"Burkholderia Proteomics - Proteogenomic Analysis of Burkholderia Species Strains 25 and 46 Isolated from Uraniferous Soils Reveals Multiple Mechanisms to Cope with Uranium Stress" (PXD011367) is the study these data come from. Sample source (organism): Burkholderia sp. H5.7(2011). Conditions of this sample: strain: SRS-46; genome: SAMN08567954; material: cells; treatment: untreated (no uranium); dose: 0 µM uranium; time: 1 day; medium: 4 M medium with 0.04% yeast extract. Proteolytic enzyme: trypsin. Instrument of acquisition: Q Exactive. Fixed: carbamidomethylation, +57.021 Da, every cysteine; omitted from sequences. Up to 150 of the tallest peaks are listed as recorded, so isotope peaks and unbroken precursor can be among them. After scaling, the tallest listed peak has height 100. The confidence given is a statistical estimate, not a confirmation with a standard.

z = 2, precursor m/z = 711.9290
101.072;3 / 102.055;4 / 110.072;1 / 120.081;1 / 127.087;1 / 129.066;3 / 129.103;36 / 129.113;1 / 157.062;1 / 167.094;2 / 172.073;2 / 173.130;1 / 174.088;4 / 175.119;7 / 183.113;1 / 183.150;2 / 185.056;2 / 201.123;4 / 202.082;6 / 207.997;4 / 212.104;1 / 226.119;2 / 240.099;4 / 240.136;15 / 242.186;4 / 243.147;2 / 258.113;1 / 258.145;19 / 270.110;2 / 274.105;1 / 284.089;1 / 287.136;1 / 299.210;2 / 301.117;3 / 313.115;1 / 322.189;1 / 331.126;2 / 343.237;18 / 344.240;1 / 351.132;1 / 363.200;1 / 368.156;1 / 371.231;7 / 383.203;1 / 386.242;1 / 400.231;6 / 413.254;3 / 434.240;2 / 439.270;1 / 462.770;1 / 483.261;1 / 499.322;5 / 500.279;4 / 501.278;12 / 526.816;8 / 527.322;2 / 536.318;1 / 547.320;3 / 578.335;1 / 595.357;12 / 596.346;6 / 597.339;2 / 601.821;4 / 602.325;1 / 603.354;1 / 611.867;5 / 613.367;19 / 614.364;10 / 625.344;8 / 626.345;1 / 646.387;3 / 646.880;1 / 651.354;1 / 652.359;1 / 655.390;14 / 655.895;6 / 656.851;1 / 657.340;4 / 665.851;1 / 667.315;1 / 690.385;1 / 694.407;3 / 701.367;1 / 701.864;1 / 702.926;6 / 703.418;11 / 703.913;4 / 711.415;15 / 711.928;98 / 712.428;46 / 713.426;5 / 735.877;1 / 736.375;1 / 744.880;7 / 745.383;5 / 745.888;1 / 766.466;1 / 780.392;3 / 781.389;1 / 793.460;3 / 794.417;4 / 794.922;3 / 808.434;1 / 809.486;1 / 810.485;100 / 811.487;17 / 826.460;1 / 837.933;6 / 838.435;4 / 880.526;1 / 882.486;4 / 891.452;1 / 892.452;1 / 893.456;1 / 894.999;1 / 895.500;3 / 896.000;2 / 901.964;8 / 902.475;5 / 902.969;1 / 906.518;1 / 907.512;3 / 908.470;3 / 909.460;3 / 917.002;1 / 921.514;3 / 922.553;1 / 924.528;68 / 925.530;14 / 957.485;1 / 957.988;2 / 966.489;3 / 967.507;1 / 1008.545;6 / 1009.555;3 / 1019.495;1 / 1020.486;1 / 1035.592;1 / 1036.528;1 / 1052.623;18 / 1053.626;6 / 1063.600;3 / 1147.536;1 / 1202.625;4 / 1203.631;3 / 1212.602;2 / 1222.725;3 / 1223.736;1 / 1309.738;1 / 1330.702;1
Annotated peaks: 810.49 = y8, 711.93 = precursor²⁺, 924.53 = y9, 712.43 = precursor²⁺ M+1, 258.15 = b3, 613.37 = b6, 1052.62 = y10, 343.24 = a4, 811.49 = y8 M+1, 240.14 = b3-H2O, 925.53 = y9 M+1, 655.39 = y13²⁺, 501.28 = y5, 595.36 = b6-H2O, 703.42 = precursor-NH3²⁺, 526.82 = y10²⁺, 371.23 = b4, 175.12 = y1, 596.35 = b6-NH3, 400.23 = y4, 702.93 = precursor-H2O²⁺, 1053.63 = y10 M+1, 655.90 = y13²⁺ M+1, 611.87 = y12²⁺, 499.32 = b5, 201.12 = b2, 242.19 = int. LK, 703.91 = precursor-NH3²⁺ M+1, 413.25 = int. GLKN, 1222.73 = y12, 793.46 = y8-NH3, 527.32 = y10²⁺ M+1, 597.34 = y6-NH3, 226.12 = int. GPA, 299.21 = int. GLK, 243.15 = int. KN, 386.24 = int. SGLK, 809.49 = b8, 129.11 = imm R, 212.10 = int. NP, 383.20 = y4-NH3, 906.52 = y9-H2O, 173.13 = a2, 462.77 = y9²⁺, 603.35 = y12-NH3²⁺, 344.24 = a4 M+1, 1223.74 = y12 M+1, 1035.59 = y10-NH3, 439.27 = int. KNPV, 183.11 = b2-H2O
Sequence: ISGLKNPVITGPAR 99%
Modifications: none
Monoisotopic mass: 1421.8354 Da
Mass error: +5.6 ppm
Matched intensity: 67%
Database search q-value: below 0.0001
Precursor neutral mass: 1421.843 Da
Order taken from the database: P7-V8, G11-A13